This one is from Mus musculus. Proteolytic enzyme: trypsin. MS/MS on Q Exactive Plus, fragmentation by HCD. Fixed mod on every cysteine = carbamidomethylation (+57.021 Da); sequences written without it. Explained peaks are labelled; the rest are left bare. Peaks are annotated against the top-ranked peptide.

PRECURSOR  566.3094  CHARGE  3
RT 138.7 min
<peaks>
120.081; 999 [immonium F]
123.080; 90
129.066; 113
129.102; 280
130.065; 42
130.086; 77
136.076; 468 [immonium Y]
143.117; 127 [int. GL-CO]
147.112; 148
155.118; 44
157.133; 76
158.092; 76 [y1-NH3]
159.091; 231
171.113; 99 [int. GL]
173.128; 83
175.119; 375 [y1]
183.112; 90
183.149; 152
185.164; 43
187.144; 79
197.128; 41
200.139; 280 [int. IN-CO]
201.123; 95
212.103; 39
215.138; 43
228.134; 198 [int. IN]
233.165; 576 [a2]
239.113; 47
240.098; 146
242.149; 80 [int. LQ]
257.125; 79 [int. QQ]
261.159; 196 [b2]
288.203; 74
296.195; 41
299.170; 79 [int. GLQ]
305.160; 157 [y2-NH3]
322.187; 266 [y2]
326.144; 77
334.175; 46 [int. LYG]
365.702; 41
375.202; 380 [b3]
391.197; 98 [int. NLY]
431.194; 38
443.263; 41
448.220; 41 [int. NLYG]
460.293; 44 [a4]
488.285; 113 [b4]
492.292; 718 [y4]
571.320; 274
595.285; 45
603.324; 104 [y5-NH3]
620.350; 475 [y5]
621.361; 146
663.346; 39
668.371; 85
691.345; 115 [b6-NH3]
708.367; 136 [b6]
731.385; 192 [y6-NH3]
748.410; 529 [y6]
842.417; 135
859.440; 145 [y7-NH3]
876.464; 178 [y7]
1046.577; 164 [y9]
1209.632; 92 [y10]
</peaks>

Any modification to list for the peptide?
Nope.

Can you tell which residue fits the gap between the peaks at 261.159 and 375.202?
It works out to 114.043, which fits asparagine (N) (residue mass 114.043).

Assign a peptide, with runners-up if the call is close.
FINLYGLQQQGIFR - almost certain